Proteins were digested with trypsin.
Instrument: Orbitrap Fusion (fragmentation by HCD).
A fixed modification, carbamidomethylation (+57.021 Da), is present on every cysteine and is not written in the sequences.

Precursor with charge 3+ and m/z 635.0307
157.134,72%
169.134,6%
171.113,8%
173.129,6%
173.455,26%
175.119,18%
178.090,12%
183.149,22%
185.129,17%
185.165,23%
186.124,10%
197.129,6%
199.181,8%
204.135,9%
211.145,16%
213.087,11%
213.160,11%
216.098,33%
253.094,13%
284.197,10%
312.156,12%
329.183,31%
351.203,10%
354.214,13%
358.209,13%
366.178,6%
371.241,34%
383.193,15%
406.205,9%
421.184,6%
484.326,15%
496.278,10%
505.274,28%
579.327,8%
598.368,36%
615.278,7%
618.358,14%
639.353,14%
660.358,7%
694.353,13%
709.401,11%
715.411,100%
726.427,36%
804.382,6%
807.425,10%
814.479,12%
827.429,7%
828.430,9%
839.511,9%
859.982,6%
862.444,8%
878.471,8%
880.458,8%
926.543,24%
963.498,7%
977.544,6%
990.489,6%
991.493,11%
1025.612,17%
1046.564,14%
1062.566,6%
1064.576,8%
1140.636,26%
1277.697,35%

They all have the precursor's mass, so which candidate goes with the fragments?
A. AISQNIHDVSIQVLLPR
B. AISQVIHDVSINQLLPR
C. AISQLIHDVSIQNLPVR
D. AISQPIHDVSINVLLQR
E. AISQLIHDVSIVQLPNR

C: AISQLIHDVSIQNLPVR. The counts of b and y ions that match are 3 for A, 5 for B, 17 for C, 4 for D and 13 for E.

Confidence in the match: very high, 99%
Peak assignments: 157.134 (a2); 169.134 (int. PV-28); 175.119 (y1); 183.149 (int. LP-28); 185.129 (b2); 186.124 (y3^2+); 197.129 (int. PV); 211.145 (int. LP); 216.098 (int. SQ); 253.094 (int. HD); 329.183 (int. ISQ); 354.214 (y3-17); 366.178 (int. IHD); 371.241 (y3); 383.193 (b4-17); 484.326 (y4); 496.278 (b5-17); 598.368 (y5); 639.353 (y11^2+); 709.401 (y6-17); 726.427 (y6); 839.511 (y7); 859.982 (y15^2+); 878.471 (b8); 926.543 (y8); 977.544 (b9); 1025.612 (y9); 1046.564 (b10-18); 1064.576 (b10); 1140.636 (y10); 1277.697 (y11)
Looks chimeric with: LVESYPDVAIVPIVSSGR (3+), giving 213.160 (b2); 406.205 (y4); 505.274 (y5); 618.358 (y6); 715.411 (y7); 804.382 (b7); 814.479 (y8)